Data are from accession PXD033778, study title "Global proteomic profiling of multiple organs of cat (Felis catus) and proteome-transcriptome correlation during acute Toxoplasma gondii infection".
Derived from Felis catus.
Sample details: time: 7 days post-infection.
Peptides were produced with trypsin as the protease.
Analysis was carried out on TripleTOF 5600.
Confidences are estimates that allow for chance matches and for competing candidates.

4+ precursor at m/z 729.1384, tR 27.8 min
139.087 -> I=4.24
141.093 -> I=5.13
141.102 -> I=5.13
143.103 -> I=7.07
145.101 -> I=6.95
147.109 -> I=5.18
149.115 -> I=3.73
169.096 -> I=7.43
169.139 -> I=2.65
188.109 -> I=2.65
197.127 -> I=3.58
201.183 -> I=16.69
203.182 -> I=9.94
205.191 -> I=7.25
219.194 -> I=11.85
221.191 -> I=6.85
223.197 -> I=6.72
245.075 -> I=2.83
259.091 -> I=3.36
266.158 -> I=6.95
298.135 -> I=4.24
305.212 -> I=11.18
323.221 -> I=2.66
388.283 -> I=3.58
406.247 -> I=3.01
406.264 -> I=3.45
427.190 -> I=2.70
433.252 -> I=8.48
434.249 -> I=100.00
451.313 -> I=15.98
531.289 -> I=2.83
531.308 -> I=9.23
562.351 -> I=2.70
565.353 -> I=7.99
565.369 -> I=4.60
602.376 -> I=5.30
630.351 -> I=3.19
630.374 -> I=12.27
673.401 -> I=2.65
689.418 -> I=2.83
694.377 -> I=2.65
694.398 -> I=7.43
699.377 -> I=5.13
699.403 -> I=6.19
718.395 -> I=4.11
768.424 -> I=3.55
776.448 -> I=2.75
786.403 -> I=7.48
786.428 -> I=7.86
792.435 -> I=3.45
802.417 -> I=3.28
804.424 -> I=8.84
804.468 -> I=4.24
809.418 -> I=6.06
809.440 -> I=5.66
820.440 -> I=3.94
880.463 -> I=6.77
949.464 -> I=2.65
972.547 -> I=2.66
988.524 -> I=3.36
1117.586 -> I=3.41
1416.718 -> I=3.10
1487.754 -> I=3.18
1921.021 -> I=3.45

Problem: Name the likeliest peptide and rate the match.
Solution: [+304.2054]-EPVSSPAEEK[+304.2054]EELADENK[+304.2054]
Match confidence: high, 99%

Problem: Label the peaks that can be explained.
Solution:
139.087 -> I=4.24 [?]
141.093 -> I=5.13 [?]
141.102 -> I=5.13 [internal PA-CO]
143.103 -> I=7.07 [?]
145.101 -> I=6.95 [?]
147.109 -> I=5.18 [?]
149.115 -> I=3.73 [?]
169.096 -> I=7.43 [internal PA]
169.139 -> I=2.65 [?]
188.109 -> I=2.65 [?]
197.127 -> I=3.58 [internal PV]
201.183 -> I=16.69 [?]
203.182 -> I=9.94 [?]
205.191 -> I=7.25 [?]
219.194 -> I=11.85 [?]
221.191 -> I=6.85 [?]
223.197 -> I=6.72 [?]
245.075 -> I=2.83 [internal DE]
259.091 -> I=3.36 [internal EE]
266.158 -> I=6.95 [?]
298.135 -> I=4.24 [?]
305.212 -> I=11.18 [tag ion]
323.221 -> I=2.66 [?]
388.283 -> I=3.58 [?]
406.247 -> I=3.01 [?]
406.264 -> I=3.45 [a(1)]
427.190 -> I=2.70 [?]
433.252 -> I=8.48 [?]
434.249 -> I=100.00 [b(1)]
451.313 -> I=15.98 [y(1)]
531.289 -> I=2.83 [?]
531.308 -> I=9.23 [b(2)]
562.351 -> I=2.70 [internal EK[+304.2054]]
565.353 -> I=7.99 [?]
565.369 -> I=4.60 [y(2)]
602.376 -> I=5.30 [a(3)]
630.351 -> I=3.19 [?]
630.374 -> I=12.27 [b(3)]
673.401 -> I=2.65 [?]
689.418 -> I=2.83 [?]
694.377 -> I=2.65 [?]
694.398 -> I=7.43 [y(3)]
699.377 -> I=5.13 [?]
699.403 -> I=6.19 [b(4)-H2O]
718.395 -> I=4.11 [?]
768.424 -> I=3.55 [?]
776.448 -> I=2.75 [?]
786.403 -> I=7.48 [?]
786.428 -> I=7.86 [b(5)-H2O]
792.435 -> I=3.45 [?]
802.417 -> I=3.28 [?]
804.424 -> I=8.84 [?]
804.468 -> I=4.24 [?]
809.418 -> I=6.06 [?]
809.440 -> I=5.66 [y(4)]
820.440 -> I=3.94 [internal EEK[+304.2054]E]
880.463 -> I=6.77 [y(5)]
949.464 -> I=2.65 [?]
972.547 -> I=2.66 [b(7)]
988.524 -> I=3.36 [internal PAEEK[+304.2054]E]
1117.586 -> I=3.41 [?]
1416.718 -> I=3.10 [?]
1487.754 -> I=3.18 [?]
1921.021 -> I=3.45 [b(12)]

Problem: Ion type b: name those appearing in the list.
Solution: b1, b2, b3, b7 and b12.

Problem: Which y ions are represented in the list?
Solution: y1, y2, y3, y4 and y5.

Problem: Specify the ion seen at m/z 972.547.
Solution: That's b(7) at m/z 972.547, in other words the first 7 residues (EPVSSPA), charge 1+.